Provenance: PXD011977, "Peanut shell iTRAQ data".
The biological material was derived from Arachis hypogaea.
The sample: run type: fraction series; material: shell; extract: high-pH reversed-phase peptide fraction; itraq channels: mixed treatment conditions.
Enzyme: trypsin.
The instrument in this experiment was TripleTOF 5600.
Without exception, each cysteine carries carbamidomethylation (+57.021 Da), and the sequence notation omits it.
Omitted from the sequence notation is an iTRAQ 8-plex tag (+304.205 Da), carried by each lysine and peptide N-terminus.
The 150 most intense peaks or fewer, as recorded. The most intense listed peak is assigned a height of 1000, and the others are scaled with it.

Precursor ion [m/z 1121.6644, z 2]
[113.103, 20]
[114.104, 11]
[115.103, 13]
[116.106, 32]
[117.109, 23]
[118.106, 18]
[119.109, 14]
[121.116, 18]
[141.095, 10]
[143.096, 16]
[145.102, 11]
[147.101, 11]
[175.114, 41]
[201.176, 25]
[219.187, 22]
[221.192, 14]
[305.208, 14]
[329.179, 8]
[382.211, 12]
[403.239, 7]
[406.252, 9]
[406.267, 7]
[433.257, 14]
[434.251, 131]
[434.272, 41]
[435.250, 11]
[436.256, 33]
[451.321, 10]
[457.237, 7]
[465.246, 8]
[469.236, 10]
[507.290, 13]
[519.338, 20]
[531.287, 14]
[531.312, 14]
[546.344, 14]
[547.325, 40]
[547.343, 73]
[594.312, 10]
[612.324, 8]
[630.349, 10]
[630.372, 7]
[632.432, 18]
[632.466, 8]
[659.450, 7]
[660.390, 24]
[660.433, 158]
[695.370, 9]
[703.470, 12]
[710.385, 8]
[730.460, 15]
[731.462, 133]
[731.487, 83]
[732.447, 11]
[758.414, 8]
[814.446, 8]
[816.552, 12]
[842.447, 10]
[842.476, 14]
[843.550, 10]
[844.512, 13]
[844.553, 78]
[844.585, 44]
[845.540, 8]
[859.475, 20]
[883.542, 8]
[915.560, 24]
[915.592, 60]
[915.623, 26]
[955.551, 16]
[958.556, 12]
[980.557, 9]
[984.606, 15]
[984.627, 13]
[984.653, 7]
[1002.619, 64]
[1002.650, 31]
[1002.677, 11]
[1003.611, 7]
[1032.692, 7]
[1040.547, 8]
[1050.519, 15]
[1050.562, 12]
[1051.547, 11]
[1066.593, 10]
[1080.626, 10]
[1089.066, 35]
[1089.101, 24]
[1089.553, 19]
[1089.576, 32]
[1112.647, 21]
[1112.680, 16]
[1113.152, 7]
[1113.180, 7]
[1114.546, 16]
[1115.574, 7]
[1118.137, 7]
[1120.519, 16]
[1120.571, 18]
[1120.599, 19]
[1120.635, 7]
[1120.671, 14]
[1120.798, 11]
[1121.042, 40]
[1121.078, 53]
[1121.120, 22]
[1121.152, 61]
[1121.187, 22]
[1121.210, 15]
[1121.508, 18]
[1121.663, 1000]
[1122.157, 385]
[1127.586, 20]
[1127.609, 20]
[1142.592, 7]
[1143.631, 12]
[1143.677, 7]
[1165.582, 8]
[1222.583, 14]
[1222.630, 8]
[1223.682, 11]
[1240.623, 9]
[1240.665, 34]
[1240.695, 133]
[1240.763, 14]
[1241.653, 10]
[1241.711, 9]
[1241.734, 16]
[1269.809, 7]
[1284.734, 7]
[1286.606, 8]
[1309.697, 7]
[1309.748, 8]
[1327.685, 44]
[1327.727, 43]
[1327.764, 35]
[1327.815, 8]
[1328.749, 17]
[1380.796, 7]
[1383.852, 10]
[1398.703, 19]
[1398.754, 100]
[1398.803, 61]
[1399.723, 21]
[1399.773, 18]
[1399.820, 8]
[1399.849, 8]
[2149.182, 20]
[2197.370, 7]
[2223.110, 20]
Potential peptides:
* ELLAIASPGQVTQVQLDR	0.99
Modified residues: only the fixed ones
Chemical formula: C91[13C]7H168N27[15N]O31
Calculated monoisotopic mass: 2241.2636 Da
Intensity explained: 27%
Bond coverage: 14 of 17
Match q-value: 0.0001
Neutral mass: 2241.314 Da
Order not fixed by the main ion series: G9-Q10, L16-R18
Identified fragments: [(113.10, "tag reporter"), (114.10, "tag reporter"), (115.10, "tag reporter"), (116.11, "tag reporter"), (117.11, "tag reporter"), (118.11, "tag reporter"), (119.11, "tag reporter"), (121.12, "tag reporter"), (382.21, "int. PGQV"), (403.24, "y3"), (406.25, "a1"), (434.25, "b1"), (435.25, "b1 13C"), (519.34, "a2"), (531.29, "y4"), (547.34, "b2"), (612.32, "y11-NH3++"), (630.35, "y5"), (632.43, "a3"), (660.43, "b3"), (703.47, "a4"), (731.46, "b4"), (758.41, "y6"), (816.55, "a5"), (842.45, "y7-NH3"), (844.55, "b5"), (859.48, "y7"), (915.59, "b6"), (984.61, "b7-H2O"), (1002.62, "b7"), (1112.65, "p-H2O++"), (1113.15, "p-H2O++ 13C"), (1143.63, "y10"), (1240.67, "y11"), (1284.73, "b10"), (1309.70, "y12-H2O"), (1327.69, "y12"), (1398.75, "y13")]